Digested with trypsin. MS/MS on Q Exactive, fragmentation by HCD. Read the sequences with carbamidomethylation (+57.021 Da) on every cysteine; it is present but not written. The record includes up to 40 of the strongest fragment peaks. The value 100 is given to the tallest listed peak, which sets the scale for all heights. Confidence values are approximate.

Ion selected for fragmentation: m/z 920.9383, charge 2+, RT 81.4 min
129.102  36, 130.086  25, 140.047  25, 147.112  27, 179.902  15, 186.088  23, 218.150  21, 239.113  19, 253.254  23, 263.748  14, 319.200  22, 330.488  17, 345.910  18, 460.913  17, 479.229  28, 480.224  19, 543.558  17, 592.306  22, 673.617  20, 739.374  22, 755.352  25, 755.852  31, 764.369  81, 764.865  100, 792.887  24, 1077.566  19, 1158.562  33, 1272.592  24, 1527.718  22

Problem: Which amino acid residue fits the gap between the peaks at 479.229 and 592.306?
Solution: Peak-to-peak difference 113.077; matches leucine or isoleucine (L/I), residue mass 113.084.

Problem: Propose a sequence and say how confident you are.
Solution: {"ANAGPGTNGSQFFLCTAK": "99%"}

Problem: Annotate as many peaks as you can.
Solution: 764.865 y14++ iso1, 764.369 y14++, 129.102 y1-H2O, 1158.562 y10, 755.852 y14-NH3++, 479.229 y4, 147.112 y1, 755.352 y14-H2O++, 130.086 y1-NH3, 792.887 y15++, 1272.592 y11, 186.088 b2, 319.200 y3, 739.374 y6, 1527.718 y14, 592.306 y5, 218.150 y2, 239.113 b3-H2O

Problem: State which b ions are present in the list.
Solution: b2.